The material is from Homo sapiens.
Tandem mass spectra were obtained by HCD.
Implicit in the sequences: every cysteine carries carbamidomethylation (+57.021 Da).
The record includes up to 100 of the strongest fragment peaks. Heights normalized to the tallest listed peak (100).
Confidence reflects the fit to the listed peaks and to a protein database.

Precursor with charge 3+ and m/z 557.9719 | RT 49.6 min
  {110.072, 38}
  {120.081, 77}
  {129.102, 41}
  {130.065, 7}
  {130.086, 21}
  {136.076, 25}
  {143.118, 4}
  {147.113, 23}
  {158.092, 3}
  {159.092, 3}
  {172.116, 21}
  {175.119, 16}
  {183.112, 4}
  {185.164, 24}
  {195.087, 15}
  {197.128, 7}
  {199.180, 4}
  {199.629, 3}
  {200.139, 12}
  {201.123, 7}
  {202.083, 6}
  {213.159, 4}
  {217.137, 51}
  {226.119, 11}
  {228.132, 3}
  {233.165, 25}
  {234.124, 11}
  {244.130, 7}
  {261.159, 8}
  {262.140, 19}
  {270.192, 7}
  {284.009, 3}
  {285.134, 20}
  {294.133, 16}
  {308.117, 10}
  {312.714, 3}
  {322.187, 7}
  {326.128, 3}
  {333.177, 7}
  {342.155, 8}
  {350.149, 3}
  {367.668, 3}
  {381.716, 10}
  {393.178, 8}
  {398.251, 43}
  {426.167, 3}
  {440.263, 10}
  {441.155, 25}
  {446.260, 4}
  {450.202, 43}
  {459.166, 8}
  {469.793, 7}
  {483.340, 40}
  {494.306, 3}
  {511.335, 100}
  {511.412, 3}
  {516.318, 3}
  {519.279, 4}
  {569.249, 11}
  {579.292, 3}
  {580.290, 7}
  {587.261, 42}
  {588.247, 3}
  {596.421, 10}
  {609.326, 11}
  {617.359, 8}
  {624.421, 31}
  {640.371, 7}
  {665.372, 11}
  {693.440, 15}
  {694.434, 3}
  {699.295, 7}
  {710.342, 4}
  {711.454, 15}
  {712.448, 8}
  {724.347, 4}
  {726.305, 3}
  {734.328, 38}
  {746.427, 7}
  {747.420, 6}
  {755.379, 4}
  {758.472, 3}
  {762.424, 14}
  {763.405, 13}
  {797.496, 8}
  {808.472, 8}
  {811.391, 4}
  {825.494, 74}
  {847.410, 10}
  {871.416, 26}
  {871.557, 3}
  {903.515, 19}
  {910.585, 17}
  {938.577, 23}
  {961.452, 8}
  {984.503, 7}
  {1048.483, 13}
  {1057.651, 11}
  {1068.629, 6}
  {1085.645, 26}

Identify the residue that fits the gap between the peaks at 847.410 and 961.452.
The spacing comes out at 114.042. That corresponds to asparagine (N), residue mass 114.043.

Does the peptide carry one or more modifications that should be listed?
Nope.

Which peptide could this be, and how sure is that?
1) RLQLLSNLFHGMDK - very high

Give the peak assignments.
110.072: immonium H, 120.081: immonium F, 129.102: y1-H2O, 130.086: y1-NH3, 147.113: y1, 183.112: internal LS-H2O, 195.087: internal HG, 199.629: b3²⁺, 200.139: internal NL-CO, 201.123: internal LS, 202.083: internal SN, 228.132: internal NL, 233.165: internal LF-CO, 244.130: y2-H2O, 261.159: internal LF, 262.140: y2, 270.192: b2, 285.134: internal FH, 294.133: y5²⁺, 312.714: b5²⁺, 326.128: internal HGM, 342.155: internal FHG, 367.668: y6²⁺, 393.178: y3, 398.251: b3, 441.155: internal HGMD, 450.202: y4, 469.793: b8²⁺, 483.340: a4, 494.306: b4-NH3, 511.335: b4, 569.249: y5-H2O, 587.261: y5, 596.421: a5, 624.421: b5, 640.371: b11²⁺, 693.440: b6-H2O, 711.454: b6, 734.328: y6, 763.405: b13²⁺, 797.496: a7, 808.472: b7-NH3, 825.494: b7, 847.410: y7, 910.585: a8, 938.577: b8, 961.452: y8, 1048.483: y9, 1057.651: a9, 1068.629: b9-NH3, 1085.645: b9

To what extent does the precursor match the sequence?
Calculated m/z 557.9715 implies an error of +0.7 ppm.

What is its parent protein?
Eukaryotic translation initiation factor 3 subunit M (EIF3M, Q7L2H7), residues 102 to 115.

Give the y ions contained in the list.
y1, y2, y3, y4, y5, y6, y7, y8 and y9.

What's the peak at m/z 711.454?
The peak at m/z 711.454 is the ion b6, which here means the first 6 residues (RLQLLS), charge 1+.